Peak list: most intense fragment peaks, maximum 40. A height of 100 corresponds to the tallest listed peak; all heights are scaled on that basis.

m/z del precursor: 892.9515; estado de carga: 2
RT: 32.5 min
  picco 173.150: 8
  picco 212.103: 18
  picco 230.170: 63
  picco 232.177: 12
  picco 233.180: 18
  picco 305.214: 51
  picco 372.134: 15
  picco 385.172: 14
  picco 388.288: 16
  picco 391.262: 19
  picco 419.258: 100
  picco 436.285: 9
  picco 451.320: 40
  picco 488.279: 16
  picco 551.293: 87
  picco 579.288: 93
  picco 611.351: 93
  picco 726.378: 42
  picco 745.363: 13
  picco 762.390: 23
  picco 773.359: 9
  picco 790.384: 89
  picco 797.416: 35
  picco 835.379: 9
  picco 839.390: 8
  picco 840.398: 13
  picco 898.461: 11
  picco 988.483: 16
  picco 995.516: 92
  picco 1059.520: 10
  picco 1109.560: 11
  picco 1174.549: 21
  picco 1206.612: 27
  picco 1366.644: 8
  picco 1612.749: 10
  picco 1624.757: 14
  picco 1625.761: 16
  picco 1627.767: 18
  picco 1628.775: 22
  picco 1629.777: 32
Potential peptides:
* (tmtpro)-NC(cam)PNPTADC(cam)K(tmtpro), probability 99%
PTMs: a TMTpro tag on the N-terminus, carbamidomethylation on C2, carbamidomethylation on C9 and a TMTpro tag on K10
Formula: C61[13C]14H123N17[15N]4O24S2
Error: +2.4 ppm
Matched intensity: 76%
Cleavages seen: 9 of 9
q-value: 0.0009
Termini: one end was not made by the enzyme
Residues whose order the peaks leave open: none
Assignments: [(212.10, "internal-PN"), (305.21, "whole tag"), (372.13, "internal-C(cam)PN"), (385.17, "internal-PTAD"), (391.26, "a1"), (419.26, "b1"), (451.32, "y1"), (551.29, "a2"), (579.29, "b2"), (611.35, "y2"), (726.38, "y3"), (762.39, "a4"), (773.36, "b4-NH3"), (790.38, "b4"), (797.42, "y4"), (898.46, "y5"), (988.48, "b6"), (995.52, "y6"), (1059.52, "b7"), (1109.56, "y7"), (1174.55, "b8"), (1206.61, "y8"), (1366.64, "y9")]

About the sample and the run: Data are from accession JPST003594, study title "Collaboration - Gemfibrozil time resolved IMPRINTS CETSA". Sample species: Homo sapiens. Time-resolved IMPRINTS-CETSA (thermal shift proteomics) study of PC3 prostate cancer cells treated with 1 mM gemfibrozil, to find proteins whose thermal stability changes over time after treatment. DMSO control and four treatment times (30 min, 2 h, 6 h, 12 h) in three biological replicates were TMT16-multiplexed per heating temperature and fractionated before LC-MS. The digest was prepared with trypsin. Instrument: Q Exactive; fragmentation: HCD.